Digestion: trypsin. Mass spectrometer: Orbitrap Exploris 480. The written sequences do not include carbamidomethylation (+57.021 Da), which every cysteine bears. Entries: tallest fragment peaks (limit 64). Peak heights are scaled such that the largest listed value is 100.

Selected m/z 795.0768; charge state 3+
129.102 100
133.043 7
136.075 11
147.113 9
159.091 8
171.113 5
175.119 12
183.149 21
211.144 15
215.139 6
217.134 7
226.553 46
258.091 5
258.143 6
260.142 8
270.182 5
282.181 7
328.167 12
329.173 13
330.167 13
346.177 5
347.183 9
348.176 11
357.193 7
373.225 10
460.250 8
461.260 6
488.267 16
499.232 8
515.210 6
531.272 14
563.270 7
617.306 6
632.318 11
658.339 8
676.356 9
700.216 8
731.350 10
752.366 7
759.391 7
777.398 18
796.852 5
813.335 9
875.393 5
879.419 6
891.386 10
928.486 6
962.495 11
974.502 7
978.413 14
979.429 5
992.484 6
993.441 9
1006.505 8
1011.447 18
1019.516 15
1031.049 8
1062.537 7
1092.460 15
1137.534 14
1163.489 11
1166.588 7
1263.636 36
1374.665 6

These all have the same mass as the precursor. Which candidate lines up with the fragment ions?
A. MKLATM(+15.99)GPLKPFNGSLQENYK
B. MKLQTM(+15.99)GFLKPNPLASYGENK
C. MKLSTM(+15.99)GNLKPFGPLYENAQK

Answer: C (MKLSTM(+15.99)GNLKPFGPLYENAQK). Matched fragment ions of the b and y series: 4 for A, 4 for B and 13 for C.

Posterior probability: 99%
Peak assignments: 129.102 = y1-H2O, 1263.636 = y11, 1019.516 = y9, 136.075 = immonium Y, 632.318 = y11^2, 962.495 = y8, 373.225 = b3, 147.113 = y1, 260.142 = b2, 460.250 = b4, 752.366 = y6, 1166.588 = y10, 1062.537 = y19^2, 879.419 = b8, 928.486 = b9-CH4SO, 992.484 = b9, 258.143 = y2-NH3